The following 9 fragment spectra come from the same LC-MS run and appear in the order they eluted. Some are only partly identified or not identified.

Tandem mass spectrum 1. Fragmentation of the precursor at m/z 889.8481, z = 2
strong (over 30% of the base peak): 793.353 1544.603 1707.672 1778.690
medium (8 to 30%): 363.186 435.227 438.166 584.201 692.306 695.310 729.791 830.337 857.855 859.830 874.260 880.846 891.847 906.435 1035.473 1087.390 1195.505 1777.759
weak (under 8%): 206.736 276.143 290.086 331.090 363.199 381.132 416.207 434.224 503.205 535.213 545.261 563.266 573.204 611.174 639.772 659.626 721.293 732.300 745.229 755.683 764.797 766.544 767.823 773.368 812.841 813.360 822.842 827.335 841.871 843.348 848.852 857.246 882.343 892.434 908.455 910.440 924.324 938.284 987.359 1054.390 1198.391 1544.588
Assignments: 363.186 is y3, 434.224 is y4, 563.266 is y5, 692.306 is y6, 793.353 is y7, 906.435 is y8, 1035.473 is y9, 1195.505 is y10, 1544.603 is y13, 1707.672 is y14, 584.201 is b5, 1087.390 is b9, 416.207 is y4-H2O, 545.261 is y5-H2O, 857.855 is precursor-CH4SO²⁺, 880.846 is precursor-H2O²⁺, 1778.690 is precursor
Top hit: AYSDM[+15.9949]C[+57.0215]ELTEEASEK (90%)
Mods: oxidation on M5 and carbamidomethylation on C6; Formula: C71H111N17O32S2; Theoretical neutral mass: 1777.7022 Da; Bonds covered: 10 of 14; Residues the ladder does not order: S3-M5, S13-K15

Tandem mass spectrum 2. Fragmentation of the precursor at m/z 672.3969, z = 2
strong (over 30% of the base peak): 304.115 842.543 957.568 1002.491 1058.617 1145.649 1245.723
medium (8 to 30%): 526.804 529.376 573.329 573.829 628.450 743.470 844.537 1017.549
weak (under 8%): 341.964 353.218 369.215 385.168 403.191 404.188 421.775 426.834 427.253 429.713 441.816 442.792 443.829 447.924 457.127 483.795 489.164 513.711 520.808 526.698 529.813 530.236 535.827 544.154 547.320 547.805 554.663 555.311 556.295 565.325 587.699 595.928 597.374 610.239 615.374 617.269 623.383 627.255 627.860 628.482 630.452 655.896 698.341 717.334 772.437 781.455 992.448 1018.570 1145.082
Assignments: 529.376 is y4, 628.450 is y5, 743.470 is y6, 842.543 is y7, 421.775 is y7²⁺, 957.568 is y8, 1058.617 is y9, 529.813 is y9²⁺, 1145.649 is y10, 573.329 is y10²⁺, 520.808 is y9-H2O²⁺, 369.215 is b4-H2O, 698.341 is b7-H2O, 304.115 is int(STD), 427.253 is int(VDVI)
Top hit: VVSTDVDVILRK (99%)
Mods: none; Formula: C59H106N16O19; Theoretical neutral mass: 1342.7820 Da; Bonds covered: 7 of 11; Residues the ladder does not order: I9-K12

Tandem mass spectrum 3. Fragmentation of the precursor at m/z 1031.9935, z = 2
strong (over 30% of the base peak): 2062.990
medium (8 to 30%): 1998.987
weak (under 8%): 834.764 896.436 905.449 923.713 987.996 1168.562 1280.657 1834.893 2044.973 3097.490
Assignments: 905.449 is y9, 1280.657 is y12, 1834.893 is y18, 896.436 is b9, 2062.990 is precursor
Top hit: LDAAM[+15.9949]AGHIYVSGSAPSFPR (60%)

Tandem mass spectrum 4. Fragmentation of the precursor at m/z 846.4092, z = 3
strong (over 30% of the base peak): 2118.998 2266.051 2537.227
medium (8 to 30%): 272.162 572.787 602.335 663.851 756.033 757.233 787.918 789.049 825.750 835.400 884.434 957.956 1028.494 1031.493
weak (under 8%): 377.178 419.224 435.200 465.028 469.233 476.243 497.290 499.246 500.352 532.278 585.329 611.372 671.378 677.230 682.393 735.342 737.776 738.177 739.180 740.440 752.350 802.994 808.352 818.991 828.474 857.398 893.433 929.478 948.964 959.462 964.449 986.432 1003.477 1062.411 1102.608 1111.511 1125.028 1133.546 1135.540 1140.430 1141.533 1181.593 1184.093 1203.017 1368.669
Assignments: 497.290 is y4, 929.478 is y8, 663.851 is y12²⁺, 893.433 is y16²⁺, 957.956 is y17²⁺, 1031.493 is y18²⁺, 2118.998 is y19, 789.049 is y21³⁺, 272.162 is b3, 419.224 is b4, 476.243 is b5, 752.350 is b7, 964.449 is b18²⁺, 2266.051 is b21, 1133.546 is b21²⁺, 884.434 is y16-H2O²⁺, 948.964 is y17-H2O²⁺, 835.400 is b8-H2O, 1125.028 is b21-NH3²⁺, 2537.227 is precursor
Top hit: TAVFGFETQETKGPDTM[+15.9949]ALPQPR (90%)
Mods: oxidation on M17; Formula: C111H173N29O37S; Theoretical neutral mass: 2536.2268 Da; Bonds covered: 11 of 22; Residues the ladder does not order: T1-A2, T8-T11, K12-D15, T16-A18, P20-Q21, P22-R23

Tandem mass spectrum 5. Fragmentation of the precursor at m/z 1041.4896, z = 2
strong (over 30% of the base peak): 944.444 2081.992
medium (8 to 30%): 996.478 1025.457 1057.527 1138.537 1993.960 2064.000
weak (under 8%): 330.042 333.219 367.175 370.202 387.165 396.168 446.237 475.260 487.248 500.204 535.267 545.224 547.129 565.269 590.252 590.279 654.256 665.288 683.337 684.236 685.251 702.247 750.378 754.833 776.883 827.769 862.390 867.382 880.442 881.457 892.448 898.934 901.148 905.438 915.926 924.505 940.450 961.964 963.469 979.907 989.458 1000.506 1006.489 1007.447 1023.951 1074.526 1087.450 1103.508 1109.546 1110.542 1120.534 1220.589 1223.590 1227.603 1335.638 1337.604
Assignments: 944.444 is y8, 1057.527 is y9, 1220.589 is y10, 940.450 is y16²⁺, 862.390 is b8, 1025.457 is b9, 1138.537 is b10, 880.442 is y8-CH4SO, 1007.447 is b9-H2O, 1120.534 is b10-H2O, 1110.542 is a10
Top hit: TTLC[+57.0215]GTLDYLPPEM[+15.9949]IEGR (90%)
Mods: carbamidomethylation on C4 and oxidation on M14; Formula: C89H144N22O31S2; Theoretical neutral mass: 2080.9809 Da; Bonds covered: 4 of 17; Residues the ladder does not order: L3-D8, P11-R18

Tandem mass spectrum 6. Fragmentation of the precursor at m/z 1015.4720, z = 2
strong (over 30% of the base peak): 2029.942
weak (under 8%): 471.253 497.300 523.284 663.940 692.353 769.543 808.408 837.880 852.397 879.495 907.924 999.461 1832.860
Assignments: 852.397 is y15²⁺, 523.284 is b5, 808.408 is b8, 907.924 is y16-NH3²⁺, 2029.942 is precursor
Top hit: TPQPVGEVYFTETFDSGR (60%)

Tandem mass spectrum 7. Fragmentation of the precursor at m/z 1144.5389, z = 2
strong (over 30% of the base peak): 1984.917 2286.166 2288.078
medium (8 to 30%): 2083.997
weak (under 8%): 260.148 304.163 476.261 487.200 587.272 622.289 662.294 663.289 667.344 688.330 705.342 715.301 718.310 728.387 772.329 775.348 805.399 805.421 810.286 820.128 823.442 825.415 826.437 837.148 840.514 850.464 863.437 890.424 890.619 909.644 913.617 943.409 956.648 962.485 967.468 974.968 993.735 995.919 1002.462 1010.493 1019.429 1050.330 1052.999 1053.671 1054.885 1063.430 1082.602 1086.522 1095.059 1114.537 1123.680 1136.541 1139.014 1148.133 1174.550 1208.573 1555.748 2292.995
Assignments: 705.342 is y6, 967.468 is y8, 1114.537 is y9, 1984.917 is y17, 2083.997 is y18, 304.163 is b3, 662.294 is b6, 1174.550 is b11, 2288.078 is precursor, 715.301 is int(PNM[+15.9949]QVE)
Top hit: GFVPNM[+15.9949]QVEGVFYVNDSLEK (90%)
Mods: oxidation on M6; Formula: C103H154N24O33S; Theoretical neutral mass: 2287.0831 Da; Bonds covered: 6 of 19; Residues the ladder does not order: G1-F2, P4-M6, Q7-V11, Y13-V14, N15-K20

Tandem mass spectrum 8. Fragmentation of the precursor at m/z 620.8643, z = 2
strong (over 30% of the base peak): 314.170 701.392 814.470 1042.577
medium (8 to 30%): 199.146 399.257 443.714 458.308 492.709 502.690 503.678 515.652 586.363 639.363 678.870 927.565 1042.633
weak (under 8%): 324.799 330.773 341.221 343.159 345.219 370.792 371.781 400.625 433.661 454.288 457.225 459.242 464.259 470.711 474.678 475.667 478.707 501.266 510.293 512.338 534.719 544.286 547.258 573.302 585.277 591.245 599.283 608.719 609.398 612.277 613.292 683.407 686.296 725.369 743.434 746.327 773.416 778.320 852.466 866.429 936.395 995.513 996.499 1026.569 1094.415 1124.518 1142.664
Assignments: 345.219 is y3, 458.308 is y4, 586.363 is y5, 701.392 is y6, 814.470 is y7, 927.565 is y8, 1042.577 is y9, 199.146 is b2, 314.170 is b3, 457.225 is int(DIID)
Top hit: VVDIIDQLVAR (99%)
Mods: none; Formula: C55H97N15O17; Theoretical neutral mass: 1239.7187 Da; Bonds covered: 7 of 10; Residues the ladder does not order: V9-R11

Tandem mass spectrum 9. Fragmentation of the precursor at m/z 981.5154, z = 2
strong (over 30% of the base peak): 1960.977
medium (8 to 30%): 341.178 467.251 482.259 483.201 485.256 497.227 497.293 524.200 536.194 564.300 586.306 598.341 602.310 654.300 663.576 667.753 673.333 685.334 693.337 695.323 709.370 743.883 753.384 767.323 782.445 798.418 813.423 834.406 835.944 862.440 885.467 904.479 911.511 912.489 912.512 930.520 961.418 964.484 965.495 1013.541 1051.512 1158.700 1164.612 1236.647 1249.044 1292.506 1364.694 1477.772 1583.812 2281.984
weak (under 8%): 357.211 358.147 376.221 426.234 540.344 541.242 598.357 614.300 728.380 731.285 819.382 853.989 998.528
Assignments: 376.221 is y4, 564.300 is y6, 693.337 is y7, 964.484 is y10, 1051.512 is y11, 1164.612 is y12, 1364.694 is y14, 1477.772 is y15, 485.256 is b4, 598.341 is b5, 798.418 is b7, 911.511 is b8, 998.528 is b9, 467.251 is b4-H2O, 709.370 is b6-H2O
Top hit: ELLELEALSTAVESTGTAK (90%)
Mods: none; Formula: C84H144N20O33; Theoretical neutral mass: 1961.0205 Da; Bonds covered: 8 of 18; Residues the ladder does not order: E1-E4, E6-A7, T10-V12, S14-T15, G16-K19

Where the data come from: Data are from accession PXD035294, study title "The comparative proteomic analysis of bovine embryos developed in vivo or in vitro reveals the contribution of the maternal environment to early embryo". The analysed material came from Bos taurus. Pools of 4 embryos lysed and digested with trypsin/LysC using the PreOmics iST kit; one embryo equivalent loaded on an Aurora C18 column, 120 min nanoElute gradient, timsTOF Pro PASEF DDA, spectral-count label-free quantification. The digesting enzyme was trypsin. Instrument: timsTOF.